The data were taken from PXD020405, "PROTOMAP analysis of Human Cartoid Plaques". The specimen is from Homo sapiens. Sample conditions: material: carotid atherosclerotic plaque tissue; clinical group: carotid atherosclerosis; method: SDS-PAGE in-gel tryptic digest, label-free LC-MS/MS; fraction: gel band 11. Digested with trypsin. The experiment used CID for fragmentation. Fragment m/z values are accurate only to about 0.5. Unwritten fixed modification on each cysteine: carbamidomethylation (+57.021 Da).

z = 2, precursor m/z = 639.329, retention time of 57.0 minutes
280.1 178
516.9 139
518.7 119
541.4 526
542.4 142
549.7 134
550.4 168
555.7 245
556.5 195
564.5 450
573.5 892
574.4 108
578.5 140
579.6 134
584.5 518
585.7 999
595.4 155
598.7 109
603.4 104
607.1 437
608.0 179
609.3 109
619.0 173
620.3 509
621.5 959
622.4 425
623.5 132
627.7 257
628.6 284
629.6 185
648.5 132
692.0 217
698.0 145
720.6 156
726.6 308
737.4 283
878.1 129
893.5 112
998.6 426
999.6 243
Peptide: LGTIRPSSSVM(ox)N
Est. probability: 65%
Observed mass: 1276.643 Da
Peak labels: 280.1 y(2), 541.4 b(5), 542.4 b(5)+i, 573.5 b(11)²⁺, 620.3 b(6)-H2O, 737.4 y(7), 893.5 y(8), 998.6 b(10), 999.6 b(10)+i